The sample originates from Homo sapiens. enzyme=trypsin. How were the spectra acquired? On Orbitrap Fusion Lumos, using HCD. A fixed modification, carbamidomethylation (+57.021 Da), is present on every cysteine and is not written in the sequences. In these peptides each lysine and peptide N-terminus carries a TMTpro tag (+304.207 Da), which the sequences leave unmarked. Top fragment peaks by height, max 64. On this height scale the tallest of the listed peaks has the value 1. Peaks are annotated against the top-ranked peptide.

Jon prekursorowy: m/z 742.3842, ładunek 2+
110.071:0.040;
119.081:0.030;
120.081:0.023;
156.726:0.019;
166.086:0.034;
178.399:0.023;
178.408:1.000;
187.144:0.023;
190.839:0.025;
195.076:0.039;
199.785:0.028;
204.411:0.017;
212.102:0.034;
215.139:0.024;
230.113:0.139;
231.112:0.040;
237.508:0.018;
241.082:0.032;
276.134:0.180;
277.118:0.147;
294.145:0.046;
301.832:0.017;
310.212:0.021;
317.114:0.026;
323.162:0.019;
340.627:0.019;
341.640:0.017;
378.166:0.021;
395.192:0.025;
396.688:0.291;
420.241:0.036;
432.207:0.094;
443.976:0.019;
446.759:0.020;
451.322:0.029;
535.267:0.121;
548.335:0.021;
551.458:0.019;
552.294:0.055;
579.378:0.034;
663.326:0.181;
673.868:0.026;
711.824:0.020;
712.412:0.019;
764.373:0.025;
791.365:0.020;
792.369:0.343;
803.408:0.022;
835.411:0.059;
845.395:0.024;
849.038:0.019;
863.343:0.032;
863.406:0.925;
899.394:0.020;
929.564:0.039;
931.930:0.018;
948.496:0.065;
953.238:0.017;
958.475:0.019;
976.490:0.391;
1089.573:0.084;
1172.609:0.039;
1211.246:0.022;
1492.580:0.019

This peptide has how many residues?
Length: 10 residues.

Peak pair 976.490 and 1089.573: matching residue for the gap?
Difference 113.083, in line with leucine or isoleucine (L/I) (residue mass 113.084).

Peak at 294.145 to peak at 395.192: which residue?
The difference is 101.047, which corresponds to threonine (T), residue mass 101.048.

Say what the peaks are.
* 120.081 = imm F
* 166.086 = y(1)+
* 187.144 = int LT-CO
* 212.102 = int TQ-H2O
* 215.139 = int LT
* 230.113 = int TQ
* 276.134 = y(2)-H2O+
* 277.118 = y(2)-NH3+
* 294.145 = y(2)+
* 378.166 = y(3)-NH3+
* 395.192 = y(3)+
* 420.241 = b(1)+
* 535.267 = b(2)+
* 663.326 = b(3)+
* 764.373 = a(4)+
* 792.369 = b(4)+
* 835.411 = a(5)+
* 845.395 = b(5)-H2O+
* 863.406 = b(5)+
* 948.496 = a(6)+
* 958.475 = b(6)-H2O+
* 976.490 = b(6)+
* 1089.573 = b(7)+
* 1172.609 = b(8)-H2O+

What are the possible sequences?
1) DDQEAILTQF | 0.99

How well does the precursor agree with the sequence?
The calculated m/z is 742.3836, so the error is +0.8 ppm.

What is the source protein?
SH3 domain-binding protein 4 (SH3BP4, Q9P0V3), residues 595 to 604.